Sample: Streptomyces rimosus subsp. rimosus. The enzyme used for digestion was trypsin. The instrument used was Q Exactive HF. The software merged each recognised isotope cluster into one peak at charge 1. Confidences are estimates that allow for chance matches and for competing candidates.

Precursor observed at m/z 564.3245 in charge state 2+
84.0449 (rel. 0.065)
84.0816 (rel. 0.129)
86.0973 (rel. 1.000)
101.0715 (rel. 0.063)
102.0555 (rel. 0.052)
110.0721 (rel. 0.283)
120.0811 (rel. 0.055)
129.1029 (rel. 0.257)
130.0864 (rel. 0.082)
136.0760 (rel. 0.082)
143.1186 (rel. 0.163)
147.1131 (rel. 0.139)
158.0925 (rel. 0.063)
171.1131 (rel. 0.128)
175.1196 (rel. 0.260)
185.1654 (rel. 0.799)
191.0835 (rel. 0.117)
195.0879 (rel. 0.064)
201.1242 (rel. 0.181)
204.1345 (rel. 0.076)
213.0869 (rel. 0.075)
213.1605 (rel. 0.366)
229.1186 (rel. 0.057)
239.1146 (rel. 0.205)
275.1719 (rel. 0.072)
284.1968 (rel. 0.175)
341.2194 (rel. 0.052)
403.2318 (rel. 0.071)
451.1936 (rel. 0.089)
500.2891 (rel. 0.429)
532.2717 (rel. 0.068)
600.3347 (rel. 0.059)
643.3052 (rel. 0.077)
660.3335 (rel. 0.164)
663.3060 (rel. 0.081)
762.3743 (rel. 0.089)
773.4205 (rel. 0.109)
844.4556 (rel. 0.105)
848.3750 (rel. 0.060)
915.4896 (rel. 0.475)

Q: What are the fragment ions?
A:
* 84.0449 = imm(E-H2O)
* 84.0816 = imm(K-NH3)
* 86.0973 = imm(L/I)
* 101.0715 = imm(Q)
* 102.0555 = imm(E)
* 129.1029 = y1-H2O
* 130.0864 = y1-NH3
* 147.1131 = y1
* 185.1654 = a2
* 204.1345 = y2
* 213.1605 = b2
* 275.1719 = y3
* 284.1968 = b3
* 403.2318 = y4
* 532.2717 = y5
* 643.3052 = y6-NH3
* 660.3335 = y6
* 773.4205 = y7
* 844.4556 = y8
* 915.4896 = y9

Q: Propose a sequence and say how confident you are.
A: VIAAIQEQAGK
Confidence: very high, 99%

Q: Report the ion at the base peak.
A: The annotation at m/z 86.0973 is imm(L/I), which stands for the immonium ion of leucine or isoleucine.

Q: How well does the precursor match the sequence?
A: The calculated value is m/z 564.3246, and the resulting error is -0.2 ppm.

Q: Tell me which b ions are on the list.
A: b2 and b3.